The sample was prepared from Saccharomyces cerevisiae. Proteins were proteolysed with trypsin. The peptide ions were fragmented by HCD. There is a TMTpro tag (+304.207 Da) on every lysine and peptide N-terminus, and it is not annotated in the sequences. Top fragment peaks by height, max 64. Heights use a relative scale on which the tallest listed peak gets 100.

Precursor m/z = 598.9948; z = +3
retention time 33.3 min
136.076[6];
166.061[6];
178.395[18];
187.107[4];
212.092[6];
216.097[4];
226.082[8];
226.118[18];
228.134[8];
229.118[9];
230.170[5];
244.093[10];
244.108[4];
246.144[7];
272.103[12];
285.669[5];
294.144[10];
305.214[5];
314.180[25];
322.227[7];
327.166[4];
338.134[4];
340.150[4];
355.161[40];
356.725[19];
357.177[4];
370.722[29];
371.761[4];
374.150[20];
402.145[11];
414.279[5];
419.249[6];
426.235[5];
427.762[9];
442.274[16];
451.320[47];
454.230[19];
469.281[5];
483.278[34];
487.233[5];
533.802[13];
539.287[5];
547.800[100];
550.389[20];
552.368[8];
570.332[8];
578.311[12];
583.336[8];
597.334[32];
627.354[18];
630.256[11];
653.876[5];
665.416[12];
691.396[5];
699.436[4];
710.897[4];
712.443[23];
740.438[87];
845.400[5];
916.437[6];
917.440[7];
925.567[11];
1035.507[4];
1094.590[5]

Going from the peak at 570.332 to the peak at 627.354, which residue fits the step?
The residue mass of glycine (G) is 57.021, which matches the gap of 57.022.

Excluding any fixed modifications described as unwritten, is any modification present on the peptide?
No.

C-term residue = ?
That is leucine or isoleucine (L/I).

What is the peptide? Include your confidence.
HQGLPQEVLNENL (prob. 99%)

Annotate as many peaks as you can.
216.097 (internal-NE-CO); 226.082 (internal-NE-H2O); 226.118 (internal-PQ); 228.134 (y2-H2O); 229.118 (y2-NH3); 244.093 (internal-NE); 246.144 (y2); 285.669 (b2++); 305.214 (intact tag); 314.180 (b3++); 355.161 (internal-PQE); 357.177 (y3-H2O); 370.722 (b4++); 414.279 (a1); 419.249 (b5++); 442.274 (b1); 454.230 (internal-PQEV); 483.278 (b6++); 539.287 (b7-NH3++); 547.800 (b7++); 570.332 (b2); 597.334 (b8++); 627.354 (b3); 653.876 (b9++); 710.897 (b10++); 712.443 (a4); 740.438 (b4); 1094.590 (b7)

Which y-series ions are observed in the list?
y2.

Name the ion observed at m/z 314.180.
Peak m/z 314.180 -> b3++: the first 3 residues (HQG), charge 2+.

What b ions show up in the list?
b1, b2, b3, b4, b5, b6, b7, b8, b9 and b10.

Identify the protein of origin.
Alpha-S1-casein (CSN1S1, P02662, Bos taurus), residues 23 to 35.